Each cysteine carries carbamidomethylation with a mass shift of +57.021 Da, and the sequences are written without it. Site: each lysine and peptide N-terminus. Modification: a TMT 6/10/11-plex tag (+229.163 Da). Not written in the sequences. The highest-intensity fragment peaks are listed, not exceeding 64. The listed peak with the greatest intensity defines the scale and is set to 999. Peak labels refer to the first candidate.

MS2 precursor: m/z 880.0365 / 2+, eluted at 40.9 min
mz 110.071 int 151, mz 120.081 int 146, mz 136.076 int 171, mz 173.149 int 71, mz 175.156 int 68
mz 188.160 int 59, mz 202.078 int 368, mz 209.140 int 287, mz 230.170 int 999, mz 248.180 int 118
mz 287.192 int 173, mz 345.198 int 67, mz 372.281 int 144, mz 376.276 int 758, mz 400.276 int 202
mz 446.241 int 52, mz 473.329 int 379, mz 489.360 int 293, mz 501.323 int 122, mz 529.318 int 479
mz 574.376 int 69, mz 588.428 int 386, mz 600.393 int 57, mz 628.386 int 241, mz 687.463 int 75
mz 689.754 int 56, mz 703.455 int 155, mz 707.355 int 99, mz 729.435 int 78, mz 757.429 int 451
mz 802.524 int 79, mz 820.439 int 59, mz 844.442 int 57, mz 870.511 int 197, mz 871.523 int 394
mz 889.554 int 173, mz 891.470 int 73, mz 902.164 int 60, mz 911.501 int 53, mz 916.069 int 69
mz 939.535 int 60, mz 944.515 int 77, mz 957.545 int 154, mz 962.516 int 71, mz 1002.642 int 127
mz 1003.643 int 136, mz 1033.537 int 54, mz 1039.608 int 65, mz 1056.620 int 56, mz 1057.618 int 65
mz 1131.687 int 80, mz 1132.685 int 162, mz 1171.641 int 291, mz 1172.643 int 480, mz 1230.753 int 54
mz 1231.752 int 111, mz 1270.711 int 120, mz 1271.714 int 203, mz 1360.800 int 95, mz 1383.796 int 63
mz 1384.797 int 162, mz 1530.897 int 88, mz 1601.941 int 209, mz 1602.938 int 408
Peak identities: 376.276 -> y1; 489.360 -> y2; 588.428 -> y3; 703.455 -> y4; 802.524 -> y5; 889.554 -> y6; 1002.642 -> y7; 1131.687 -> y8; 1230.753 -> y9; 287.192 -> b1; 400.276 -> b2; 529.318 -> b3; 628.386 -> b4; 757.429 -> b5; 870.511 -> b6; 957.545 -> b7; 1056.620 -> b8; 1171.641 -> b9; 1270.711 -> b10; 1383.796 -> b11; 939.535 -> b7-H2O; 372.281 -> a2; 501.323 -> a3; 600.393 -> a4; 729.435 -> a5; 871.523 -> precursor-NH3++; 230.170 -> whole tag; 1003.643 -> y7 iso1; 1057.618 -> b8 iso1
Candidate: GLEVELSVDVIK
Match confidence: tentative, 60%
Other contenders: GLEVELSVDVLK (speculative, 35%)
The I/L forms fit the peaks equally well.

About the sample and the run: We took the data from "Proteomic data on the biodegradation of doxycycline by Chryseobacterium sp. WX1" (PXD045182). Sample from Chryseobacterium sp. P567. Sample details: strain: WX1; material: cells; time: 24 h; medium: doxycycline degradation medium. The digestion used trypsin. Instrument used: Orbitrap Exploris 480. Fragmentation used: HCD.